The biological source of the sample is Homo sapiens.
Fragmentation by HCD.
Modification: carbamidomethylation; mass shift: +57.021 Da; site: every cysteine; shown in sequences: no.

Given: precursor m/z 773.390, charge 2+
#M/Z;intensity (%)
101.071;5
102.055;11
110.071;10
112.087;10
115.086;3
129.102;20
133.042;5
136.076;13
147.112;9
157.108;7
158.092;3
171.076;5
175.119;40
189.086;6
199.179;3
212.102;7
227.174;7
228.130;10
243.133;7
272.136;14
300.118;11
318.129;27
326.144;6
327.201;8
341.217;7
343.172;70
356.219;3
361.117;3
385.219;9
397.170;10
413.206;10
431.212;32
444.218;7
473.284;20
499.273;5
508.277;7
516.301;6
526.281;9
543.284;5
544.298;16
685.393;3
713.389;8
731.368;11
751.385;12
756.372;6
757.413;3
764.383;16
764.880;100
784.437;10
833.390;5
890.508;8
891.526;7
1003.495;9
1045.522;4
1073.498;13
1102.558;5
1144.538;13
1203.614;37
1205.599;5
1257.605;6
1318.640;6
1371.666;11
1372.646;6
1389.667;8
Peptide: RADTVGLACEAINR
ID confidence: 99%
Formula: C62H108N22O22S; Monoisotopic mass: 1544.7729 Da; Matched intensity: 61%; Cleavages seen: 11 of 13; From protein: DnaJ homolog subfamily C member 13 (DNAJC13, O75165); Location: 2102-2115; Residues the ladder does not order: G6-L7, C9-E10
Peak identities: imm. E 102.055, imm. R-NH3 112.087, imm. C(cam) 133.042, y1-H2O 157.108, y1-NH3 158.092, y1 175.119, y2-NH3 272.136, b3-NH3 326.144, internal VGLA 341.217, b3 343.172, internal ACE 361.117, y3-NH3 385.219, b4 444.218, y4 473.284, b5 543.284, a7 685.393, b7 713.389, precursor-H2O++ 764.383, precursor-NH3++ 764.880, b8 784.437, y7 833.390, y9 1003.495, b10 1073.498, y10 1102.558, b11 1144.538, y11 1203.614, b12 1257.605, y12 1318.640, b13 1371.666, y13-NH3 1372.646, y13 1389.667